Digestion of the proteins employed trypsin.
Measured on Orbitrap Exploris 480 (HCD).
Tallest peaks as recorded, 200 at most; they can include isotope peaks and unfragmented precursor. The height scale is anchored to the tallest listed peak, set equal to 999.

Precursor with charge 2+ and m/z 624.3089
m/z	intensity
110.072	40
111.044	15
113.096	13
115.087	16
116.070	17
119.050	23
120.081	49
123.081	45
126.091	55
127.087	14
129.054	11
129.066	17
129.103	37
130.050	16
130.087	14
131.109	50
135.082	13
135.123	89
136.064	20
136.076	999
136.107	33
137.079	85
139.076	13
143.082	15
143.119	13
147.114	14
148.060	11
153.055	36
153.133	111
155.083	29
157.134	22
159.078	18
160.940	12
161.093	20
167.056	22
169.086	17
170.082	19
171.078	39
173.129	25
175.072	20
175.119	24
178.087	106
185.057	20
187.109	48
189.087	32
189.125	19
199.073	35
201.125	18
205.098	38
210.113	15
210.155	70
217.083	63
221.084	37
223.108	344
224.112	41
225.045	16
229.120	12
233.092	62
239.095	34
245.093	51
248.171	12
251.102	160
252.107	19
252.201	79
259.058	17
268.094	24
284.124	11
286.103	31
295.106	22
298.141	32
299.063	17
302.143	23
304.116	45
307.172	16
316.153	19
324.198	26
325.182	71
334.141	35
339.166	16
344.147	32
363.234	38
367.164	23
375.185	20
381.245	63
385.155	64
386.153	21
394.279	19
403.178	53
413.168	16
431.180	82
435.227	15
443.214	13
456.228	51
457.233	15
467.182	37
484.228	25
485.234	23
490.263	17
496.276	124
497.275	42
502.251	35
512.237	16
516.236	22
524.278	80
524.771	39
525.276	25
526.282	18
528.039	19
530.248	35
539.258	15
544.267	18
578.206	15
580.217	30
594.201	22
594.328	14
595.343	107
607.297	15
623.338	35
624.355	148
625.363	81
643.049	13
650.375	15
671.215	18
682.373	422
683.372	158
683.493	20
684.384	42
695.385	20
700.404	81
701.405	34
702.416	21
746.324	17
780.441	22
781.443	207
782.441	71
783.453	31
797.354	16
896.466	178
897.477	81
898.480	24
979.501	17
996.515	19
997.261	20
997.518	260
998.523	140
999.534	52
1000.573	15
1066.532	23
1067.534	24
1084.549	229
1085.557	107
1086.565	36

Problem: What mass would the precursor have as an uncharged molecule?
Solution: 1246.603 Da, from (m/z − 1.00728) × 2.

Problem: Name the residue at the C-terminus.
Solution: Lysine, written K.

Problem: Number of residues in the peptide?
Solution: Residue count: 11.

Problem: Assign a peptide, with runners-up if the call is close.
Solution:
* YSTDVSVDEVK(+6) [very high, 99%]

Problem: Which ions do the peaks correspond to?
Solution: 153.133 (y1), 252.201 (y2), 381.245 (y3), 496.276 (y4), 595.343 (y5), 682.373 (y6), 781.443 (y7), 896.466 (y8), 997.518 (y9), 1084.549 (y10), 251.102 (b2), 467.182 (b4), 135.123 (y1-H2O), 136.107 (y1-NH3), 363.234 (y3-H2O), 979.501 (y9-H2O), 490.263 (y9-H2O++), 1066.532 (y10-H2O), 1067.534 (y10-NH3), 233.092 (b2-H2O), 334.141 (b3-H2O), 223.108 (a2), 161.093 (ST-CO internal), 171.078 (ST-H2O internal), 187.109 (VS internal), 189.087 (ST internal), 199.073 (TD-H2O internal), 201.125 (EV-CO internal), 217.083 (TD internal), 229.120 (EV internal), 286.103 (STD-H2O internal), 298.141 (TDV-H2O internal), 304.116 (STD internal), 316.153 (TDV internal), 344.147 (VDE internal), 431.180 (SVDE internal), 443.214 (VDEV internal), 136.076 (imm. Y), 137.079 (imm. Y 13C), 224.112 (a2 13C), 252.107 (b2 13C), 497.275 (y4 13C), 683.372 (y6 13C), 782.441 (y7 13C), 897.477 (y8 13C), 898.480 (y8 13C2), 998.523 (y9 13C), 999.534 (y9 13C2), 1085.557 (y10 13C), 1086.565 (y10 13C2)

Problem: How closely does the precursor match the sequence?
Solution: Theory gives m/z 624.3085; the error is then +0.6 ppm.